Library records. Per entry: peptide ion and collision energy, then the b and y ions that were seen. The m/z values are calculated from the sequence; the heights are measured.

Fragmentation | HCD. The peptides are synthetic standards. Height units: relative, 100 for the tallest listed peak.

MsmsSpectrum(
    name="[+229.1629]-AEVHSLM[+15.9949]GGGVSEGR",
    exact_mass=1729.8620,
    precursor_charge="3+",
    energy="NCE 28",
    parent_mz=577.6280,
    peaks=[(377.2083,100,"b5++"),(718.3478,88,"y8"),(333.6923,60,"b4++"),(507.2680,60,"b7++"),(865.3832,50,"y9"),(433.7503,41,"b6++"),(529.3184,41,"b3"),(666.3773,31,"b4"),(232.1404,28,"y2"),(430.2499,26,"b2"),(661.3264,19,"y7"),(433.1953,17,"y9++"),(535.7787,17,"b8++"),(651.3170,17,"y13++"),(448.2150,16,"y4"),(750.3717,16,"b13++"),(978.4673,16,"y10"),(592.8002,14,"b10++"),(642.3344,14,"b11++"),(1065.4994,14,"y11"),(533.2533,12,"y11++"),(604.3049,10,"y6"),(753.4092,10,"b5"),(489.7373,9,"y10++"),(175.1190,7,"y1"),(547.2834,7,"y5"),(564.2895,7,"b9++"),(601.7828,5,"y12++"),(778.8824,5,"b14++"),(361.1830,3,"y3"),(685.8504,3,"b12++")]
)

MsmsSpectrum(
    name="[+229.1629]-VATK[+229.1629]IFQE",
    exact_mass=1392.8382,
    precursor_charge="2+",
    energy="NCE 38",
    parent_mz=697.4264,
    peaks=[(486.3363,100,"b5++"),(429.7943,98,"b4++"),(329.2386,96,"b1"),(559.8705,95,"b6++"),(623.8998,72,"b7++"),(400.2757,54,"b2"),(1065.6141,53,"y7"),(501.3234,26,"b3"),(994.5771,22,"y6"),(893.5294,14,"y5"),(858.5813,11,"b4"),(276.1190,7,"y2"),(971.6653,7,"b5"),(1118.7338,4,"b6"),(423.1874,3,"y3"),(148.0604,1,"y1")]
)

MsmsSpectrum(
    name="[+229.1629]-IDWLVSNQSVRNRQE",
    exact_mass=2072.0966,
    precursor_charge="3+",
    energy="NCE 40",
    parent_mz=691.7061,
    peaks=[(458.2812,100,"b2"),(644.3605,89,"b3"),(757.4446,79,"b4"),(808.4186,50,"y13++"),(343.2543,22,"b1"),(856.5130,17,"b5"),(865.9321,13,"y14++"),(546.2631,12,"y4"),(148.0604,11,"y1"),(432.2201,7,"y3"),(658.8369,7,"y11++"),(715.3790,6,"y12++"),(821.4492,6,"b12++"),(943.5450,6,"b6"),(609.3027,5,"y10++"),(508.7652,4,"y8++"),(565.7867,4,"y9++"),(801.4326,4,"y6"),(888.4646,3,"y7"),(1057.5880,3,"b7"),(1316.6665,3,"y11"),(444.7359,2,"y7++")]
)

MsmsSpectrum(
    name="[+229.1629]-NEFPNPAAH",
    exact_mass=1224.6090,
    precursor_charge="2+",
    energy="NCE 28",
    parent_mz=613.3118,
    peaks=[(156.0768,100,"y1"),(831.4199,75,"b5"),(620.3242,51,"b3"),(1070.5469,47,"b8"),(227.1139,40,"y2"),(999.5097,31,"b7"),(395.2037,21,"y4"),(473.2557,15,"b2"),(606.2994,5,"y6"),(344.2131,3,"b1"),(717.3769,3,"b4"),(928.4726,3,"b6"),(298.1510,2,"y3"),(753.3679,2,"y7"),(377.1876,1,"y7++")]
)

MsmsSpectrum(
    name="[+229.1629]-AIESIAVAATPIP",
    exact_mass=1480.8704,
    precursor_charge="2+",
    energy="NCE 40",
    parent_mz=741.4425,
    peaks=[(814.4872,100,"b6"),(743.4501,41,"b5"),(630.3660,38,"b4"),(913.5556,27,"b7"),(984.5927,21,"b8"),(543.3340,15,"b3"),(116.0706,12,"y1"),(414.2914,10,"b2"),(301.2073,8,"b1"),(1055.6299,7,"b9"),(326.2074,4,"y3"),(229.1547,3,"y2"),(1156.6775,2,"b10")]
)

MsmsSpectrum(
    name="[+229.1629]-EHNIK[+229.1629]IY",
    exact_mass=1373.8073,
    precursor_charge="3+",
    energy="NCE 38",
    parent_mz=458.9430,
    peaks=[(305.6609,100,"b3++"),(496.2717,55,"b2"),(248.6395,32,"b2++"),(359.2128,28,"b1"),(610.3146,25,"b3"),(652.4232,17,"y3"),(540.8319,16,"b5++"),(362.2030,7,"b4++"),(182.0812,3,"y1"),(765.5072,3,"y4"),(295.1652,2,"y2"),(723.3987,2,"b4"),(879.5501,1,"y5")]
)

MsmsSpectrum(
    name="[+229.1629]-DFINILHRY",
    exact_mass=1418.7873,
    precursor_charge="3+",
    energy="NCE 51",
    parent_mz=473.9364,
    peaks=[(345.1971,100,"b1"),(492.2656,43,"b2"),(475.2412,8,"y3"),(605.3496,8,"b3"),(338.1823,6,"y2"),(588.3253,5,"y4"),(719.3926,5,"b4"),(238.1242,2,"y3++"),(408.2298,1,"y6++")]
)

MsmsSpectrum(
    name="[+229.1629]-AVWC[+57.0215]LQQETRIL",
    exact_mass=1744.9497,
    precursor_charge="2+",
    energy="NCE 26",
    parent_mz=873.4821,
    peaks=[(807.9348,100,"b11++"),(751.3928,95,"b10++"),(502.3347,82,"y4"),(400.2757,80,"b2"),(301.2073,60,"b1"),(1346.6885,34,"y10"),(1244.6295,31,"b8"),(586.3550,23,"b3"),(859.4698,22,"b5"),(987.5283,22,"b6"),(746.3857,19,"b4"),(759.4359,16,"y6"),(1445.7570,16,"y11"),(1115.5869,13,"b7"),(631.3774,12,"y5"),(1160.6093,12,"y9"),(401.2871,11,"y3"),(887.4945,11,"y7"),(1000.5786,8,"y8")]
)

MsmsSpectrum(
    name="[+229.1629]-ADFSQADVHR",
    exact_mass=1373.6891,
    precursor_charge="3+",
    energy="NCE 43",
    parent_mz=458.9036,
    peaks=[(416.2343,100,"b2"),(175.1190,33,"y1"),(411.2463,27,"y3"),(563.3027,23,"b3"),(312.1779,14,"y2"),(526.2732,11,"y4"),(597.3104,11,"y5"),(301.2073,10,"b1"),(650.3347,7,"b4"),(156.5926,3,"y2++"),(206.1268,2,"y3++"),(725.3689,2,"y6"),(778.3933,2,"b5")]
)

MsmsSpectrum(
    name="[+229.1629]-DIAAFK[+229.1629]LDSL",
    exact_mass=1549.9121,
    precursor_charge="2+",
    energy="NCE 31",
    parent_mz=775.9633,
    peaks=[(666.9000,100,"b8++"),(345.1971,18,"b1"),(552.8445,13,"b6++"),(609.3865,12,"b7++"),(710.4160,12,"b9++"),(458.2812,11,"b2"),(529.3184,9,"b3"),(600.3555,9,"b4"),(1093.6455,7,"y8"),(747.4238,5,"b5"),(804.5028,5,"y5"),(1022.6083,5,"y7"),(1206.7295,5,"y9"),(951.5712,4,"y6")]
)

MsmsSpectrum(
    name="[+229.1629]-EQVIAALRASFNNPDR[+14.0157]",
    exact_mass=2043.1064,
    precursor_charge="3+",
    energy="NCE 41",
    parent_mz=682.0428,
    peaks=[(189.1346,100,"y1"),(586.3398,47,"b3"),(487.2714,34,"b2"),(699.4238,23,"b4"),(770.4610,21,"b5"),(359.2128,20,"b1"),(401.2143,18,"y3"),(841.4981,18,"b6"),(765.4355,15,"b12++"),(822.4570,14,"b13++"),(934.4377,14,"y8"),(928.4968,12,"b15++"),(863.4006,10,"y7"),(843.4577,9,"y15++"),(555.8453,6,"b8++"),(629.3002,6,"y5"),(776.3686,6,"y6"),(515.2573,5,"y4"),(634.8798,5,"b10++"),(708.4141,5,"b11++"),(779.4285,4,"y14++"),(954.5822,4,"b7"),(673.3522,3,"y12++"),(591.3638,2,"b9++"),(602.3151,2,"y10++"),(304.1616,1,"y2"),(545.7731,1,"y9++")]
)